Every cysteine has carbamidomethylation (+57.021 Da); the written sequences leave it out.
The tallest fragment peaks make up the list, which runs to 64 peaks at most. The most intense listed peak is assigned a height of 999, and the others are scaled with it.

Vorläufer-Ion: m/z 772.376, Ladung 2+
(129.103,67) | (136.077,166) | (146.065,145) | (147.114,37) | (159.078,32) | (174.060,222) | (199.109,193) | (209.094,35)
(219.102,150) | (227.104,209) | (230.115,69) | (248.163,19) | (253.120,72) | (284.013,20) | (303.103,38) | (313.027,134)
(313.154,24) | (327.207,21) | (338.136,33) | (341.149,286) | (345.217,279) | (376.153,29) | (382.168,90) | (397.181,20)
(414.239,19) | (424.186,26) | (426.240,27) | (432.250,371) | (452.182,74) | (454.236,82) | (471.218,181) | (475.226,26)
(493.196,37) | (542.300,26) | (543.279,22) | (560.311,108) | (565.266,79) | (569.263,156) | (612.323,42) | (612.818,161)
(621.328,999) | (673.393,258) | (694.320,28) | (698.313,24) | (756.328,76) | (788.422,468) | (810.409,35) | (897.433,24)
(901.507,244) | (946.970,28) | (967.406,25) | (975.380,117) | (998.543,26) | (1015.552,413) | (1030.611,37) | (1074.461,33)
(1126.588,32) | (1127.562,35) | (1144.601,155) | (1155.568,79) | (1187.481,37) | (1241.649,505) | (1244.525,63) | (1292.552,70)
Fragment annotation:
mz,ion
621.328,y11(2+)
1241.649,y11
788.422,y7
1015.552,y9
432.250,y4
341.149,internal PEN
345.217,y3
673.393,y6
901.507,y8
174.060,b1
227.104,internal EP
199.109,internal PT
612.818,y11-17(2+)
569.263,internal PENLD
1144.601,y10
146.065,a1
560.311,y5
454.236,internal PENL
756.328,b6
129.103,y1-18
612.323,y11-18(2+)
303.103,b2
147.114,y1
1127.562,y10-17
209.094,internal EP-18
1126.588,y10-18
426.240,internal LQSP
542.300,y5-18
313.154,internal QSP
543.279,y5-17
327.207,y3-18
248.163,y2
414.239,y4-18
Best candidate: [+42.0106]-MEPENLDLQSPTK
Match probability: 99%
Runners-up: nothing close
PTMs: acetylation on the N-terminus | Chemical formula: C65H106N16O25S | Source protein: B-cell lymphoma 6 protein (BCL6, P41182) | Location: 418-430 | Organism: Homo sapiens | Measured neutral mass: 1542.737 Da | Residues the ladder does not order: none

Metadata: The origin of the sample is Homo sapiens. Fragmentation mode: HCD.